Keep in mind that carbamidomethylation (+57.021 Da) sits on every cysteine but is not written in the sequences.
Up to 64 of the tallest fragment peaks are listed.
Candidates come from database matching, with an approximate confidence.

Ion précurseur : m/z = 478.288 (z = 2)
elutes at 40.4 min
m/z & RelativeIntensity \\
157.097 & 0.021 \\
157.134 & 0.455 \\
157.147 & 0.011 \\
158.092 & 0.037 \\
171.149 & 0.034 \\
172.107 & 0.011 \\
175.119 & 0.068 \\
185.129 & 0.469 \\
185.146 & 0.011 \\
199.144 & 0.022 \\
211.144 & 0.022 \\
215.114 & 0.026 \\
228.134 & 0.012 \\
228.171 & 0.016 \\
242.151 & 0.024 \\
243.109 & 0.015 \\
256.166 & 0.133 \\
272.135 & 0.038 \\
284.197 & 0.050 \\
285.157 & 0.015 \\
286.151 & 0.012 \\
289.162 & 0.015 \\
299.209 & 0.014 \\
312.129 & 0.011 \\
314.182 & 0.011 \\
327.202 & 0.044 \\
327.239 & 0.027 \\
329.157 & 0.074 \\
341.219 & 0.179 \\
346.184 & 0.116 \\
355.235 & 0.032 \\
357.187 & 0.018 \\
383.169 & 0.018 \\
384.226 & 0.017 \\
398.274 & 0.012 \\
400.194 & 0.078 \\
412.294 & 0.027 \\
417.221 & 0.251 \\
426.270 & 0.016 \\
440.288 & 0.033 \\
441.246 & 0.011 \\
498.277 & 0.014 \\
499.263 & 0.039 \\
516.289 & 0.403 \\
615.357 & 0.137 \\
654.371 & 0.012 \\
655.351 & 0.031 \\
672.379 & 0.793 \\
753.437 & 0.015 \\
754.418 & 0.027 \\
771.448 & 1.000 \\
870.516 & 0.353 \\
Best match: AIVGVVAGGGR
How sure: confident
Modifications: none
Chemical formula: C41H74N14O12
Backbone bonds with an ion: 8 of 10
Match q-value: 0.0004
Observed mass: 954.561 Da
Identified fragments:
157.097	internal VG
157.134	a2
158.092	y1-NH3
171.149	internal VV-CO
175.119	y1
185.129	b2
199.144	internal VV
215.114	y2-NH3
228.134	internal VAG
243.109	internal AGGG
256.166	internal VGV
272.135	y3-NH3
284.197	b3
285.157	internal VAGG
289.162	y3
327.202	internal GVVA
329.157	y4-NH3
341.219	b4
346.184	y4
355.235	internal VGVV
400.194	y5-NH3
412.294	a5
417.221	y5
440.288	b5
499.263	y6-NH3
516.289	y6
615.357	y7
655.351	y8-NH3
672.379	y8
754.418	y9-NH3
771.448	y9

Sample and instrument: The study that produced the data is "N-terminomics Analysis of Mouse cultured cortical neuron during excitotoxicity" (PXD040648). Sampled organism(s): Mus musculus. RIPA lysates, acetone precipitation, reduction/alkylation, light/heavy formaldehyde dimethylation, 1:1 mixing, trypsin digestion, polyglycerol-aldehyde negative selection of N-terminal peptides (TAILS), SDB-RPS desalting, fractionation, LC-MS/MS on LTQ-Orbitrap. Conditions of this sample: strain: C57BL/6; material: primary cortical neurons (embryonic, 7 days in vitro); medium: neurobasal medium with B27; extract: N-terminal peptide enrichment (TAILS); fraction: fraction 1. The proteins underwent trypsin digestion. The mass spectrometer used was LTQ Orbitrap, with HCD as the fragmentation method.